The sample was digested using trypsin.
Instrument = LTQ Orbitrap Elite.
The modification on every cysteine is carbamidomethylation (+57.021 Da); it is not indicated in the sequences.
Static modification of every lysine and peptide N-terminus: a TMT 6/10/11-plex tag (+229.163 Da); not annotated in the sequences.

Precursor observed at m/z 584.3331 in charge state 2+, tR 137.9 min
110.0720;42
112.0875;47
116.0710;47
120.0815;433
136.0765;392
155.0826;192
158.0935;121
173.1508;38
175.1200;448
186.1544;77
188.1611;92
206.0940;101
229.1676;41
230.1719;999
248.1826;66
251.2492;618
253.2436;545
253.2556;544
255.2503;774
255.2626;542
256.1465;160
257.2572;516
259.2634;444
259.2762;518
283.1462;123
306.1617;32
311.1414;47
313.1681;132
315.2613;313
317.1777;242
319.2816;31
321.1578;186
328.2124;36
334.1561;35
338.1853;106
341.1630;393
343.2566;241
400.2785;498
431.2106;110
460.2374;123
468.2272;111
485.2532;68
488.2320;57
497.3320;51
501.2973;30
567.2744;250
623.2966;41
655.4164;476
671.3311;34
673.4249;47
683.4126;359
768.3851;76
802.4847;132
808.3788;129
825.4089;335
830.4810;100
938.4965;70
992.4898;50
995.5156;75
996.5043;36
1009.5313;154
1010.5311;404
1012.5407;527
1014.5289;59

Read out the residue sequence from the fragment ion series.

Charge 2+ and m/z 584.3331 put the neutral mass of the precursor at 1166.652 Da.

y series, C-terminal residue first, counted from water plus a proton (19.018):
y1 175.1200: +156.1022 = R
y2 338.1853: +163.0653 = Y
y3 485.2532: +147.0679 = F
y4 671.3311: +186.0779 = W
y5 768.3851: +97.0540 = P
y6 825.4089: +57.0238 = G
MH+ exceeds the last y ion by 342.25, corresponding to L/I with the terminal +229.16

Start at 1.007 (a proton) and follow the b series from the N-terminus:
b1 343.2566: +342.2493 = L/I with the terminal +229.16
b2 400.2785: +57.0219 = G
b3 497.3320: +97.0535 = P
b4 683.4126: +186.0806 = W
b5 830.4810: +147.0684 = F
Spacing between the final b ion and MH+ minus water: 319.17 = a gap, perhaps R + Y

Calculated mass 1166.644 Da; matched peptide IGPWFYR. The steps do not tell L from I, so the letters chosen there are not shown by the ladders.

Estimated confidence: 0.99
Peak identities: R-NH3 immonium 112.0875 | F immonium 120.0815 | Y immonium 136.0765 | y1-NH3 158.0935 | y1 175.1200 | whole tag 230.1719 | a1 315.2613 | y2-NH3 321.1578 | y2 338.1853 | int(GPW) 341.1630 | b1 343.2566 | b2 400.2785 | int(PWF) 431.2106 | y3-NH3 468.2272 | y3 485.2532 | int(GPWF) 488.2320 | b3 497.3320 | a4 655.4164 | y4 671.3311 | b4 683.4126 | y5 768.3851 | a5 802.4847 | y6-NH3 808.3788 | y6 825.4089 | b5 830.4810